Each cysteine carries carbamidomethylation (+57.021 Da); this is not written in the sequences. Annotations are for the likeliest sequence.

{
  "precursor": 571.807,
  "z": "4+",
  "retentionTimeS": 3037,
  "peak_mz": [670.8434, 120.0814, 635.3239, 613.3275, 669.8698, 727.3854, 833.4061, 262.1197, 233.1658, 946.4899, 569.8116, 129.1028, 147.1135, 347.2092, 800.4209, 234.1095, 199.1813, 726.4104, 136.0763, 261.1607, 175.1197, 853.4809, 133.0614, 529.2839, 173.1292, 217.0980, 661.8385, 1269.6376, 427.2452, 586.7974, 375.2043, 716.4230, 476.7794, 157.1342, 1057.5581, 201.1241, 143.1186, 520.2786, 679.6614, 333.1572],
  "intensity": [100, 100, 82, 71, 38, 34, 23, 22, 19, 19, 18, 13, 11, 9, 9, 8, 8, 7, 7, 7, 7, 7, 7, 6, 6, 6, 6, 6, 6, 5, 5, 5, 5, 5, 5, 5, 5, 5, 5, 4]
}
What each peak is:
y1	175.1197
y5	716.4230
y6	853.4809
y6^2	427.2452
y7^2	476.7794
y9^2	569.8116
y10^2	613.3275
y11^2	669.8698
y12^2	726.4104
b7	833.4061
b8	946.4899
int. IS-CO	173.1292
int. IS	201.1241
imm F	120.0814
Best candidate: FKELEGEIISGEVHQVWKR
Assignment confidence: 90%
Chemical formula: C104H162N28O30; Theoretical neutral mass: 2283.2012 Da; Explained intensity: 44%; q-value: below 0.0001; Measured neutral mass: 2283.199 Da

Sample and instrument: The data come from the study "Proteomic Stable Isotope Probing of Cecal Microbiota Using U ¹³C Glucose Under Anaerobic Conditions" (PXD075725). Experimental condition: organism: mouse cecal microbiota; treatment: 100% U-13C glucose labelling; medium: deoxygenated M9 medium with 0.3 g/L sodium thioglycolate; setting: anaerobic incubation. Proteins were cut into peptides with trypsin. Instrument: Orbitrap Fusion Lumos, HCD.